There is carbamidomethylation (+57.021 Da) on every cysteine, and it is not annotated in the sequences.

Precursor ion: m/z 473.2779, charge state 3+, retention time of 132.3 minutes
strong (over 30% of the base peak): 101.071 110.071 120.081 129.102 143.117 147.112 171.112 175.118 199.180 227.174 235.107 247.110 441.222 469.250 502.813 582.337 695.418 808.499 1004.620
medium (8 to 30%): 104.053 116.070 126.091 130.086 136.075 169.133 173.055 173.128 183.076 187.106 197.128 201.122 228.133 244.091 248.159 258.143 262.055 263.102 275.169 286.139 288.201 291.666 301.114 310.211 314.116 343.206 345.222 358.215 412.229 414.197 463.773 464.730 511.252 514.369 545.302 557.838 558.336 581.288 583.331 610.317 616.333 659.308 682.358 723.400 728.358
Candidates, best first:
- LGDQPVLLIGHQK	0.99
Molecular formula: C64H108N18O18
Error: +2.1 ppm
Explained intensity: 42%
Bonds covered: 11 of 12
Residues whose order the peaks leave open: L1-G2
Peak labels: [(101.071, "immonium Q"), (110.071, "immonium H"), (129.102, "y1-H2O"), (130.086, "y1-NH3"), (143.117, "a2"), (147.112, "y1"), (171.112, "b2"), (258.143, "a3"), (275.169, "y2"), (286.139, "b3"), (301.114, "internal-GDQ"), (310.211, "internal-PVL"), (412.229, "y3"), (414.197, "b4"), (469.250, "y4"), (502.813, "y9++"), (511.252, "b5"), (582.337, "y5"), (610.317, "b6"), (695.418, "y6"), (723.400, "b7"), (808.499, "y7"), (1004.620, "y9")]

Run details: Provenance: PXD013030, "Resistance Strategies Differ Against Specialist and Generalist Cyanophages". Recorded for this sample: organism: Synechococcus; treatment: cyanophage infection. Digestion protease: trypsin. Tandem mass spectra were obtained on Q Exactive by means of HCD fragmentation.